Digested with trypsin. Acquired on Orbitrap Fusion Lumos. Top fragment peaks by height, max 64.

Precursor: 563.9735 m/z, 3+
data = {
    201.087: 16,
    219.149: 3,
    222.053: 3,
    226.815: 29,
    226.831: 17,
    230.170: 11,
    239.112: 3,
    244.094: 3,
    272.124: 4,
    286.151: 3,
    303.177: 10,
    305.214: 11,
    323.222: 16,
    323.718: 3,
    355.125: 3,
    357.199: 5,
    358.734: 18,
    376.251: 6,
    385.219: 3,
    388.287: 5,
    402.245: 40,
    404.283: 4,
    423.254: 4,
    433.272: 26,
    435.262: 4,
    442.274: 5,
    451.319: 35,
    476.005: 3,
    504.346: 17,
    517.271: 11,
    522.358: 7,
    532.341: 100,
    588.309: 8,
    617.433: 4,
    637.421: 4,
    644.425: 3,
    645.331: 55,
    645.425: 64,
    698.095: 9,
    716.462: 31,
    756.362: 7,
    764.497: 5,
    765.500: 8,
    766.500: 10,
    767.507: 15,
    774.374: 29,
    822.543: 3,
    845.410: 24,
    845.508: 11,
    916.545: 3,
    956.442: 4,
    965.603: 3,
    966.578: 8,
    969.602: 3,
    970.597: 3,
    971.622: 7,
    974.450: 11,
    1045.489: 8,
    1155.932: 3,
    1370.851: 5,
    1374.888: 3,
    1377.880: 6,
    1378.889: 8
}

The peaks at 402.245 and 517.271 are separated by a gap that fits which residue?
Taking the difference yields 115.026, in agreement with aspartate (D), residue mass 115.027.

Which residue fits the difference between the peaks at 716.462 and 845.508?
The residue matching the gap of 129.046 is glutamate (E), residue mass 129.043.

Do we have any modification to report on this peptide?
Yes, this peptide carries a TMTpro tag on the N-terminus.

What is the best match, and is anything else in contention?
(tmtpro)-AGVIAEAEGADVGAR - 0.99

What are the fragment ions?
303.177 = y3, 402.245 = y4, 517.271 = y5, 588.309 = y6, 645.331 = y7, 774.374 = y8, 845.410 = y9, 974.450 = y10, 1045.489 = y11, 376.251 = b1, 433.272 = b2, 532.341 = b3, 645.425 = b4, 716.462 = b5, 845.508 = b6, 916.545 = b7, 286.151 = y3-NH3, 385.219 = y4-NH3, 756.362 = y8-H2O, 956.442 = y10-H2O, 504.346 = a3, 617.433 = a4, 201.087 = int(AE), 244.094 = int(GAD), 272.124 = int(AEA), 305.214 = tag ion

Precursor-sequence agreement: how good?
The deviation from the calculated m/z of 563.9745 is -1.9 ppm.

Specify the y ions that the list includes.
y3, y4, y5, y6, y7, y8, y9, y10 and y11.

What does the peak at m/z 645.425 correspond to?
For m/z 645.425, the assignment is b4: the first 4 residues (AGVI), charge 1+.

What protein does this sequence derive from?
Cell wall surface anchor family protein (Bd0705, Q6MPY3), residues 939 to 953.